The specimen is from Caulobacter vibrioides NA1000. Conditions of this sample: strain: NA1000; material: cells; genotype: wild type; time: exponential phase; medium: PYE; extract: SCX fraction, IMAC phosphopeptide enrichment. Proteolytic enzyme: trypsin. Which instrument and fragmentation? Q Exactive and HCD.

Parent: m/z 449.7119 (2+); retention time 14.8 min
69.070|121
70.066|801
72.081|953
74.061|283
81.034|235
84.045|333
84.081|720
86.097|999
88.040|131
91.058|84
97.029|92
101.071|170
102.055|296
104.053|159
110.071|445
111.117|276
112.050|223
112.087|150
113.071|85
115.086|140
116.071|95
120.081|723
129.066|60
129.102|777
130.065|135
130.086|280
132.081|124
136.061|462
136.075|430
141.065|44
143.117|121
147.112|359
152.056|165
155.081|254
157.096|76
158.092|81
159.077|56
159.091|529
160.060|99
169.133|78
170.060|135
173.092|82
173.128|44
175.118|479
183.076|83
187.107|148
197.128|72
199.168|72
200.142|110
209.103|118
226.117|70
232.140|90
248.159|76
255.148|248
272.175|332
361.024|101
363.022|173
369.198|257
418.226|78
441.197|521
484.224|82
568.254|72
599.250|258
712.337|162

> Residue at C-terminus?
Residue: arginine (R).

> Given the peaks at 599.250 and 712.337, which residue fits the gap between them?
A gap of 113.087 fits leucine or isoleucine (L/I), residue mass 113.084.

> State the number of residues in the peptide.
The peptide has 7 residues.

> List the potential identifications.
{"WLDDHGR": 0.99}

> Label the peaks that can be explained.
* 86.097 = immonium L/I
* 88.040 = immonium D
* 110.071 = immonium H
* 112.087 = immonium R-NH3
* 158.092 = y1-NH3
* 159.091 = immonium W
* 175.118 = y1
* 232.140 = y2
* 272.175 = a2
* 369.198 = y3
* 441.197 = precursor-NH3(2+)
* 484.224 = y4
* 599.250 = y5
* 712.337 = y6

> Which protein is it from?
Spx/MgsR-related protein (CCNA_01714, A0A0H3CA40), residues 20 to 26.